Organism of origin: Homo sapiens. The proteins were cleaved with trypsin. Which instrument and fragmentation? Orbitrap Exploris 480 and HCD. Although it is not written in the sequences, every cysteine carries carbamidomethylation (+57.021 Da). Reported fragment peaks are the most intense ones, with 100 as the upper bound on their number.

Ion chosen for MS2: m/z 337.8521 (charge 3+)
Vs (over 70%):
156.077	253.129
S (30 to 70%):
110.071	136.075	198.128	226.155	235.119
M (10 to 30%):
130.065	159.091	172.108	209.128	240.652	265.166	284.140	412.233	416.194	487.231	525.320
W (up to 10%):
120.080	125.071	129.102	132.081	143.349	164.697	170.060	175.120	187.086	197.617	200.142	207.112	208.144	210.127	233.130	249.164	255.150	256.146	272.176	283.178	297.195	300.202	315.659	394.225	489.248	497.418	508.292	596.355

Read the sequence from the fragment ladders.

Precursor record: m/z 337.8521 | charge 3+ | neutral mass 1010.534 Da.

y series, read from the C-terminus, beginning at water plus a proton (19.018):
y1 156.077: +137.059 = H
y2 253.129: +97.052 = P
y3 416.194: +163.065 = Y
y4 487.231: +71.037 = A
From the end of the y ladder to the whole peptide (MH+): 524.31 = a stretch that the mass alone does not identify

b ladder, starting at 1.007 for a proton, read from the N-terminus:
b2 226.155: +225.148 = a gap that may be K + P (this step gives no order)
b3 412.233: +186.078 = W
b4 525.320: +113.087 = L/I
b5 596.355: +71.035 = A
Last b ion to whole peptide (MH+, less water): 397.18 = a stretch that the mass alone does not identify

That gives <gap 225.148>WLAYPH; these steps do not settle the rest. L stands for leucine or isoleucine, which have the same mass.

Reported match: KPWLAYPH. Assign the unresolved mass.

- KP: calculated 225.148, observed 225.148
Peptide mass: 1010.534 Da (calculated).

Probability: 0.99
Labelled peaks: 110.071 [immonium H], 136.075 [immonium Y], 156.077 [y1], 159.091 [immonium W], 197.617 [b3-H2O^2], 208.144 [b2-H2O], 209.128 [b2-NH3], 226.155 [b2], 235.119 [y2-H2O], 253.129 [y2], 256.146 [internal PW-CO], 284.140 [internal PW], 394.225 [b3-H2O], 412.233 [b3], 416.194 [y3], 487.231 [y4], 508.292 [b4-NH3], 525.320 [b4], 596.355 [b5]